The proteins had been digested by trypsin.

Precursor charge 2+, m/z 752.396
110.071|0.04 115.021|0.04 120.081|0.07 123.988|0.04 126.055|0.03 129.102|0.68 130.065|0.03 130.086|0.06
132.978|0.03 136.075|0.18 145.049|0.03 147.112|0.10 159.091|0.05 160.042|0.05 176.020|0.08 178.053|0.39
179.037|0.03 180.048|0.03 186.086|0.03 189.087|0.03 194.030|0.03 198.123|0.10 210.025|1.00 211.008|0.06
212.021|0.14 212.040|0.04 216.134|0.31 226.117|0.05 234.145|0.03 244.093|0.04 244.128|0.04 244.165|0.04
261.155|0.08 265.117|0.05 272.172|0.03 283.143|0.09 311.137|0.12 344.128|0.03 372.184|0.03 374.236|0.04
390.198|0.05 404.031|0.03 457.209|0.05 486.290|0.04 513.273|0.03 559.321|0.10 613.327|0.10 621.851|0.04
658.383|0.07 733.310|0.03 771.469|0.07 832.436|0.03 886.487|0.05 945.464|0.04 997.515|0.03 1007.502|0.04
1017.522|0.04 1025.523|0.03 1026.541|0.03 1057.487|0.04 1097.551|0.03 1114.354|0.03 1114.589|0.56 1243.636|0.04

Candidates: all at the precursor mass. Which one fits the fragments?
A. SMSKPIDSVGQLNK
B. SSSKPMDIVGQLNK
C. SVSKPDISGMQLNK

The answer is B. Ion types: b and y; matched: 7 for A, 14 for B and 4 for C.

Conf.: 99%
Fragment annotation: y1 (147.112), y2 (261.155), y3 (374.236), y5 (559.321), y6 (658.383), y7 (771.469), y8 (886.487), y9 (1017.522), y10 (1114.589), y11++ (621.851), b4 (390.198), b7 (733.310), b9 (945.464), b12 (1243.636), y1-H2O (129.102), y1-NH3 (130.086), y2-NH3 (244.128), y10-NH3 (1097.551), b3-H2O (244.093), b4-H2O (372.184), b12-H2O++ (613.327), internal PMD (344.128), internal PMDI (457.209)